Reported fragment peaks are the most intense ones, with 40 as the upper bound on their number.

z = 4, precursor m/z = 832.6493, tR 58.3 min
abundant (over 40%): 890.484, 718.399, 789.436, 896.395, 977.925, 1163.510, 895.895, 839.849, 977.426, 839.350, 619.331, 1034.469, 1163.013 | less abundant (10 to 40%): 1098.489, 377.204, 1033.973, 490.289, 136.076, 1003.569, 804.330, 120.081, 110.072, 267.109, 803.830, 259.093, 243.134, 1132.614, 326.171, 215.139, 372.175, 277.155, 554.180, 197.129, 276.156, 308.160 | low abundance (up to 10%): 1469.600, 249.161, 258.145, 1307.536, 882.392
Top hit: HEDGDSNGTFFVYHAIYLEELTAVELTEK - 0.99
PTMs: none
Formula: C150H219N35O51
Error: +1.9 ppm
Cleavages seen: 17 of 28
Taxon: Homo sapiens
Order taken from the database: H1-E2, D3-D5, S6-Y13, E28-K29
Assigned peaks:
imm. H: 110.072
imm. F: 120.081
imm. Y: 136.076
internal LT-H2O: 197.129
internal LT: 215.139
internal LE: 243.134
internal IY-CO: 249.161
y2-H2O: 258.145
internal EE: 259.093
b2: 267.109
y2: 276.156
internal IY: 277.155
internal LEE: 372.175
y3: 377.204
y4: 490.289
b5: 554.180
y5: 619.331
y6: 718.399
y7: 789.436
b14++: 803.830
b14++ isotope: 804.330
b15++: 839.350
b15++ isotope: 839.849
y8: 890.484
b16++: 895.895
b16++ isotope: 896.395
b17++: 977.426
b17++ isotope: 977.925
y9: 1003.569
b18++: 1033.973
b18++ isotope: 1034.469
b19++: 1098.489
y10: 1132.614
b20++: 1163.013
b20++ isotope: 1163.510
b13: 1469.600

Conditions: Sample species: Homo sapiens. Proteolytic enzyme: trypsin. Fragmentation technique: HCD.